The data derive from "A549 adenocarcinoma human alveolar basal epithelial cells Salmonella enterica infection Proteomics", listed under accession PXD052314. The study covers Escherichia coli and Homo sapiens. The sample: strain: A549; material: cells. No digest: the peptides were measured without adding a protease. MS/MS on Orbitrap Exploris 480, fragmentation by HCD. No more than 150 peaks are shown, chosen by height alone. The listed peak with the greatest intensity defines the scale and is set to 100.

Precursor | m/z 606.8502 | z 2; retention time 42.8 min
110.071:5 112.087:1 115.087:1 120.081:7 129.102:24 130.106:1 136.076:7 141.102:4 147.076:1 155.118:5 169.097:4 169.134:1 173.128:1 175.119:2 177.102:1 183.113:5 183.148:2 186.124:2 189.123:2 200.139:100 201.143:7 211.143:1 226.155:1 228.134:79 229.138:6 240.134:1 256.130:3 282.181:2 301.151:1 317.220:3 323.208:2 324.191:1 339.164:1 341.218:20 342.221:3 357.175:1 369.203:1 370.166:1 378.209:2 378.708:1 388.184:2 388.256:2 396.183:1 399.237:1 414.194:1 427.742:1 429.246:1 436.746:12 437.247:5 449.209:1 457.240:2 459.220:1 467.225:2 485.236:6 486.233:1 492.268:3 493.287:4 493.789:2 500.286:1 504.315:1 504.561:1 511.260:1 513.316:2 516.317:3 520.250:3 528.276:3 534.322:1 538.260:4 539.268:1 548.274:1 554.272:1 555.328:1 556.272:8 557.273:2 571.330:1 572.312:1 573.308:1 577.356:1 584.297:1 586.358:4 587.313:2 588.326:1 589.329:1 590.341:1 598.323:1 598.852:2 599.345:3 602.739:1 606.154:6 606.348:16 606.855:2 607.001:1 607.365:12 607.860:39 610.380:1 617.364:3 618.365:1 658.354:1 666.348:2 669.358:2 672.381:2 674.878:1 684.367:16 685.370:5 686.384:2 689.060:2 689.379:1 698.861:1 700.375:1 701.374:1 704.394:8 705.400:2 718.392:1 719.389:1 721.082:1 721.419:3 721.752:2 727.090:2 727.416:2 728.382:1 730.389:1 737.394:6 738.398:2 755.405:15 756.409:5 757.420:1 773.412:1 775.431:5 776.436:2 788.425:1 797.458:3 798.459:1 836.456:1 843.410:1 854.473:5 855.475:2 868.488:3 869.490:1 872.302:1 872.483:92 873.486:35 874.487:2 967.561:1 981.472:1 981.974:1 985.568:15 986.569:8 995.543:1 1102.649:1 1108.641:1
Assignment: NIIPASTGAAKAV (secure)
Mods: none
Molecular formula: C53H93N15O17
Monoisotopic mass: 1211.6874 Da
Bond coverage: 9 of 12
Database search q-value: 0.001
Precursor neutral mass: 1211.686 Da
Order not fixed by the main ion series: N1-I2, G8-A9, A12-V13
Identified fragments: 141.10 is internal PA-CO, 169.10 is internal PA, 183.15 is internal IP-CO, 189.12 is y2, 200.14 is a2, 201.14 is a2 M+1, 211.14 is internal IP, 228.13 is b2, 229.14 is b2 M+1, 256.13 is internal PAS, 282.18 is internal IPA, 301.15 is internal TGAA, 317.22 is y3, 323.21 is b3-H2O, 324.19 is b3-NH3, 341.22 is b3, 342.22 is b3 M+1, 357.18 is internal PAST, 388.26 is y4, 427.74 is y10-H2O 2+, 436.75 is y10 2+, 437.25 is y10 2+ M+1, 485.24 is internal PASTGA, 493.29 is y11 2+, 493.79 is y11 2+ M+1, 516.32 is y6, 599.35 is y7-H2O, 606.86 is precursor 2+, 617.36 is y7, 618.37 is y7 M+1, 686.38 is y8-H2O, 704.39 is y8, 705.40 is y8 M+1, 775.43 is y9, 776.44 is y9 M+1, 854.47 is y10-H2O, 855.48 is y10-H2O M+1, 872.48 is y10, 873.49 is y10 M+1, 874.49 is y10 M+2, 967.56 is y11-H2O, 985.57 is y11, 986.57 is y11 M+1